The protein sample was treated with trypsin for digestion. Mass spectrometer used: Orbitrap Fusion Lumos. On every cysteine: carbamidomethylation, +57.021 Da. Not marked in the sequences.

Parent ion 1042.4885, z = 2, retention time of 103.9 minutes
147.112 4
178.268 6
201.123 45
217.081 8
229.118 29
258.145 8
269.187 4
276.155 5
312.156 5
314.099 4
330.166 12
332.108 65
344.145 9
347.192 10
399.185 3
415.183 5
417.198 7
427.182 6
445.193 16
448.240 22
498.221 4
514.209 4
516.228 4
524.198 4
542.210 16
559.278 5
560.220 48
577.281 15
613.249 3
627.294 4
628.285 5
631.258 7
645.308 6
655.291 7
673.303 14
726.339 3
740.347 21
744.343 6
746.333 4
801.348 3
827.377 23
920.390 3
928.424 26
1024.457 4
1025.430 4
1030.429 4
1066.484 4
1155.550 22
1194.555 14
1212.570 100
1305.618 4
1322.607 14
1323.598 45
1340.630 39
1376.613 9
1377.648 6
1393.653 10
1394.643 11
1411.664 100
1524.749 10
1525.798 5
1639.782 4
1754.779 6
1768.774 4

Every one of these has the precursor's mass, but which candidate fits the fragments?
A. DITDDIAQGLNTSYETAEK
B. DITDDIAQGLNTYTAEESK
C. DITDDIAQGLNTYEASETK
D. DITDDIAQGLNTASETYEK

Select A (DITDDIAQGLNTSYETAEK). Matching b and y ions: 20 for A, 16 for B, 16 for C and 17 for D.

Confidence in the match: almost certain
Fragment ions:
m/z 147.112: y1 +K
m/z 276.155: y2 +E
m/z 347.192: y3 +A
m/z 448.240: y4 +T
m/z 577.281: y5 +E
m/z 740.347: y6 +Y
m/z 827.377: y7 +S
m/z 928.424: y8 +T
m/z 1155.550: y10 +LN
m/z 1212.570: y11 +G
m/z 1340.630: y12 +Q
m/z 1411.664: y13 +A
m/z 1524.749: y14 +I
m/z 1639.782: y15 +D
m/z 229.118: b2 +DI
m/z 330.166: b3 +T
m/z 445.193: b4 +D
m/z 560.220: b5 +D
m/z 673.303: b6 +I
m/z 744.343: b7 +A
m/z 258.145: y2-H2O
m/z 559.278: y5-H2O
m/z 1024.457: y9-H2O
m/z 1025.430: y9-NH3
m/z 1194.555: y11-H2O
m/z 1322.607: y12-H2O
m/z 1323.598: y12-NH3
m/z 1393.653: y13-H2O
m/z 1394.643: y13-NH3
m/z 312.156: b3-H2O
m/z 427.182: b4-H2O
m/z 542.210: b5-H2O
m/z 655.291: b6-H2O
m/z 201.123: a2
m/z 417.198: a4
m/z 645.308: a6
m/z 217.081: internal TD
m/z 314.099: internal TDD-H2O
m/z 332.108: internal TDD
m/z 344.145: internal DDI
m/z 415.183: internal DDIA